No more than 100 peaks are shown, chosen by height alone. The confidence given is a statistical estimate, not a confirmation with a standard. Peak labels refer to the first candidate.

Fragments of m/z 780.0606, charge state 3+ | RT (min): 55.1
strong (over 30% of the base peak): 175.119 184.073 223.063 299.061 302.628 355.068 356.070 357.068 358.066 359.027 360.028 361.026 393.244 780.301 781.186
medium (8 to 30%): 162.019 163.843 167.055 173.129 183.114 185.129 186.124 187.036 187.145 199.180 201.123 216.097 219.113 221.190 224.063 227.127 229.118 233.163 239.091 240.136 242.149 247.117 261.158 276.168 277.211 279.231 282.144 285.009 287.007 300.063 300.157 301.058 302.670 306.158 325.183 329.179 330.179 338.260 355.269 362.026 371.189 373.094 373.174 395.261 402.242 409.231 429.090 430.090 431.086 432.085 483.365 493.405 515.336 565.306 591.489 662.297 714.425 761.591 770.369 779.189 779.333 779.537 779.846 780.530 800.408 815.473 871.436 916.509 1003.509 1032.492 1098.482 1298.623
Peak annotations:
  175.119 y1
  402.242 y3
  515.336 y4
  714.425 y6
  815.473 y7
  916.509 y8
  229.118 b2
  300.157 b3
  371.189 b4
  282.144 b3-H2O
  201.123 a2
Ranking:
1) EVAAFAQFGSDLDATTQALLNR (0.90)
Molecular formula: C102H160N28O35
Theoretical neutral mass: 2337.1601 Da
Error: -0.1 ppm
Intensity explained: 11%
Bond coverage: 9 of 21
Protein: ATP synthase subunit alpha (EmuJ_000720500, A0A068Y4E4)
Location: 435-456
Residues the ladder does not order: E1-V2, F5-A14, Q17-A18, L20-N21

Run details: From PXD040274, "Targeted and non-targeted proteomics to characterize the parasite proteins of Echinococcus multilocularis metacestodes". The sample comes from Echinococcus multilocularis. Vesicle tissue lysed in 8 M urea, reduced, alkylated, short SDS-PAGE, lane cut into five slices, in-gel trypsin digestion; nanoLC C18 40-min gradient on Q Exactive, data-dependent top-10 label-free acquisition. Sample details: material: metacestode vesicle tissue; method: nanoLC C18, Q Exactive, data-dependent label-free. The proteins were cleaved with trypsin. Fragmentation type: HCD.